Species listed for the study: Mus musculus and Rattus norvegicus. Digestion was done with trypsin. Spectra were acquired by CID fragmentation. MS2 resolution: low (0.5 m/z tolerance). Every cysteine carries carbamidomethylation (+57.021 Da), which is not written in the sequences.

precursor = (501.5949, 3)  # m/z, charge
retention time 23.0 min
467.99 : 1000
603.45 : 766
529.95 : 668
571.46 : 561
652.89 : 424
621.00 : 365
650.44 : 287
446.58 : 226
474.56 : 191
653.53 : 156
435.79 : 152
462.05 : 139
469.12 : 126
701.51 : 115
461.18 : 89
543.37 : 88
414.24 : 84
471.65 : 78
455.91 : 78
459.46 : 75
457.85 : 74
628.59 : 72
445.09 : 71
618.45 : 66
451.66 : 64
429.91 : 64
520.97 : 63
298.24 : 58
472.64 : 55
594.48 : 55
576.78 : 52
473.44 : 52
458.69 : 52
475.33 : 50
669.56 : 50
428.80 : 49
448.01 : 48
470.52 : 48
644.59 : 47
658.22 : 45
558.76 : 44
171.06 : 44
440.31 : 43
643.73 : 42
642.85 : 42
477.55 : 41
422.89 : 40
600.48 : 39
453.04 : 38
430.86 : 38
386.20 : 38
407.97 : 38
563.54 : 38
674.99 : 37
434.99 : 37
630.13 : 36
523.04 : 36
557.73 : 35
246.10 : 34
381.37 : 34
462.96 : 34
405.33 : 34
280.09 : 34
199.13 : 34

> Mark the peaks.
  246.10 y2
  446.58 y4
  543.37 y5
  414.24 y7 2+
  529.95 y10 2+
  603.45 y11 2+
  652.89 y12 2+
  435.79 y12 3+
  701.51 y13 2+
  467.99 y13 3+
  199.13 b2
  298.24 b3

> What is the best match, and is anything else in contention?
TPVM[Oxidation]SGSQRPLSAR [0.99]

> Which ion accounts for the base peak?
Ion y13 3+ is the peak at m/z 467.99: the last 13 residues (PVMSGSQRPLSAR), charge 3+.

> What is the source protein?
Erbin (Erbin, Q80TH2, Mus musculus), residues 1109 to 1122.

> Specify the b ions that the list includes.
b2 and b3.